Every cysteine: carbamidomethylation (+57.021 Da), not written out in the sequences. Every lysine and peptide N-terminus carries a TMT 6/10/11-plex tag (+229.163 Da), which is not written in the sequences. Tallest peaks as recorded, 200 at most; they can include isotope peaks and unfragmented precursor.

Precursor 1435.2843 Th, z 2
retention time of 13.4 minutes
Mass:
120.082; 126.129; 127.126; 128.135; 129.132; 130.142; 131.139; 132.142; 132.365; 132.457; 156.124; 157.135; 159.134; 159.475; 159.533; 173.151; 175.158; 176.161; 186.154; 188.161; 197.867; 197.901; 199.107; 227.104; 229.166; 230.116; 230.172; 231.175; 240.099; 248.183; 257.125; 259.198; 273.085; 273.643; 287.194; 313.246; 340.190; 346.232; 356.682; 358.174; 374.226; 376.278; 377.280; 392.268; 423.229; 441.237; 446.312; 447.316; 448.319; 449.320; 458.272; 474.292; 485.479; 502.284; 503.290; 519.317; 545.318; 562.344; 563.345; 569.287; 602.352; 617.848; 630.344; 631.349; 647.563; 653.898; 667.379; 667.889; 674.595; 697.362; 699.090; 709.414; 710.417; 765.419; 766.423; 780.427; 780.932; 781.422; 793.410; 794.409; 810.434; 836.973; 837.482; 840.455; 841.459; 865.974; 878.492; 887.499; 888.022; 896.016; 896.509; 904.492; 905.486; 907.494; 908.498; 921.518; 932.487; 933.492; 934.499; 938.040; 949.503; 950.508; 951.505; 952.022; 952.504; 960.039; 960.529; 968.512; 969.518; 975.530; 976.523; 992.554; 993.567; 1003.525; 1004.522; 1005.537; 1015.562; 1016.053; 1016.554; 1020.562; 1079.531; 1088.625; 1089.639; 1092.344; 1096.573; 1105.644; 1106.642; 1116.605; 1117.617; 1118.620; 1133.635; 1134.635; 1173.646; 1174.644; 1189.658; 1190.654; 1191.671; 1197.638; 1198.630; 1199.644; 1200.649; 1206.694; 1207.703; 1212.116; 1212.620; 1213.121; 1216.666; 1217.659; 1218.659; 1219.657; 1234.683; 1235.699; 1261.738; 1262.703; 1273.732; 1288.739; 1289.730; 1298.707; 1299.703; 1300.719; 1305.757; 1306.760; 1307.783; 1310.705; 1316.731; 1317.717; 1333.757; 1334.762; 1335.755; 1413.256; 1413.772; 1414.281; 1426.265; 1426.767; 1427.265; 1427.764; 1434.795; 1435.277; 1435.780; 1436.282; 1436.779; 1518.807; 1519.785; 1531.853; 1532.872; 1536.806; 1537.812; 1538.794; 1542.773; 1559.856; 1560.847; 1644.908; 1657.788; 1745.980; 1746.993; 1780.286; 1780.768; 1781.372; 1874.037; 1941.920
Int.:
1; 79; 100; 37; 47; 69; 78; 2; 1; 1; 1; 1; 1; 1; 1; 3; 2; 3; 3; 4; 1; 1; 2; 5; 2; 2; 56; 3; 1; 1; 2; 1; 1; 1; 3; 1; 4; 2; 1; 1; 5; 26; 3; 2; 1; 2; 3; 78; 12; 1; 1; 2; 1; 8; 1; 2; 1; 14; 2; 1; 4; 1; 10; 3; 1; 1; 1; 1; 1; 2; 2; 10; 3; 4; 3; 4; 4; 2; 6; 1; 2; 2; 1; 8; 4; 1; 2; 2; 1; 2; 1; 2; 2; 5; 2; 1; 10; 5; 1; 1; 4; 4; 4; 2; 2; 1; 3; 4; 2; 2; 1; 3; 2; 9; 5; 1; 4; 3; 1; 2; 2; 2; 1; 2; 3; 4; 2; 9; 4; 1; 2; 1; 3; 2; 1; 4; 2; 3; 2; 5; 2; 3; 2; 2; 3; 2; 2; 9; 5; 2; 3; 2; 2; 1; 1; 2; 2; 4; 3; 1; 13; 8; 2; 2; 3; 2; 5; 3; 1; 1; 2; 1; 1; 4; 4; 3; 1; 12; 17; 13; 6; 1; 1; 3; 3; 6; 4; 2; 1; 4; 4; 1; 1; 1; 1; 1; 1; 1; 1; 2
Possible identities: {"GSQQYRALTVPELTQQMFDAK": "99%"}
Monoisotopic mass: 2868.5210 Da; Stretches of unproven order: A7-L8, P11-E12
Matched peaks: Imm-F (120.08) | reporter ion (126.13) | reporter ion (127.13) | reporter ion (128.14) | reporter ion (129.13) | reporter ion (130.14) | reporter ion (131.14) | reporter ion M+1 (132.14) | int. PE-CO (199.11) | int. PE (227.10) | int. TQ (230.12) | intact tag (230.17) | intact tag M+1 (231.18) | int. QQ (257.13) | a1 (259.20) | b1 (287.19) | int. PEL (340.19) | a2 (346.23) | int. TQQ (358.17) | b2 (374.23) | y1 (376.28) | y1 M+1 (377.28) | int. PELT (441.24) | y2 (447.32) | y2 M+1 (448.32) | y2 M+2 (449.32) | a3 (474.29) | b3 (502.28) | b3 M+1 (503.29) | y3-NH3 (545.32) | y3 (562.34) | y3 M+1 (563.35) | a4 (602.35) | b4 (630.34) | b4 M+1 (631.35) | b10²⁺ (667.38) | y4 (709.41) | y4 M+1 (710.42) | a5 (765.42) | a5 M+1 (766.42) | b12²⁺ (780.43) | b12²⁺ M+1 (780.93) | b5 (793.41) | b5 M+1 (794.41) | b13²⁺ (836.97) | y5 (840.46) | y5 M+1 (841.46) | b14-H2O²⁺ (878.49) | b14²⁺ (887.50) | a6 (921.52) | b6-NH3 (932.49) | b6-NH3 M+1 (933.49) | b6-NH3 M+2 (934.50) | b6 (949.50) | b6 M+1 (950.51) | b6 M+2 (951.51) | y15-H2O²⁺ (952.02) | b6 M+3 (952.50) | y6 (968.51) | y6 M+1 (969.52) | b7-NH3 (1003.53) | b7-NH3 M+1 (1004.52) | b16²⁺ (1015.56) | y7 (1096.57) | a8 (1105.64) | a8 M+1 (1106.64) | b8-NH3 (1116.61) | b8-NH3 M+1 (1117.62) | b8-NH3 M+2 (1118.62) | b8 (1133.64) | b8 M+1 (1134.64) | a9 (1206.69) | a9 M+1 (1207.70) | b19²⁺ (1212.12) | b19²⁺ M+1 (1212.62) | b19²⁺ M+2 (1213.12) | b9-H2O (1216.67) | b9-NH3 (1217.66) | b9-NH3 M+1 (1218.66) | b9-NH3 M+2 (1219.66) | b9 (1234.68) | a10 (1305.76) | a10 M+1 (1306.76) | y9 (1310.71) | b10-NH3 (1316.73) | b10 (1333.76) | b10 M+1 (1334.76) | b10 M+2 (1335.76) | p-H2O²⁺ (1426.27) | p-NH3²⁺ (1426.77) | p-NH3²⁺ M+1 (1427.27) | p-NH3²⁺ M+2 (1427.76) | p²⁺ (1435.28) | p²⁺ M+1 (1435.78) | p²⁺ M+2 (1436.28) | p²⁺ M+3 (1436.78) | y11-NH3 (1519.79) | a12 (1531.85) | y11 (1536.81) | y11 M+1 (1537.81) | b12 (1559.86) | b12 M+1 (1560.85)

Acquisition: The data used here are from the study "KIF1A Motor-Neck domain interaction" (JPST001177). Organism: Sus scrofa. The study examines the interaction between the motor domain and the neck domain of the kinesin KIF1A. Protein painting combined with TMT stable isotope labelling is used to quantify which regions are shielded from the paint at the domain interface. Protein painting of KIF1A motor-neck constructs, tryptic digestion, TMT labelling, LC-MS/MS on an LTQ Orbitrap Velos. The proteins were cleaved with trypsin. How were the spectra acquired? On LTQ Orbitrap Velos, using HCD.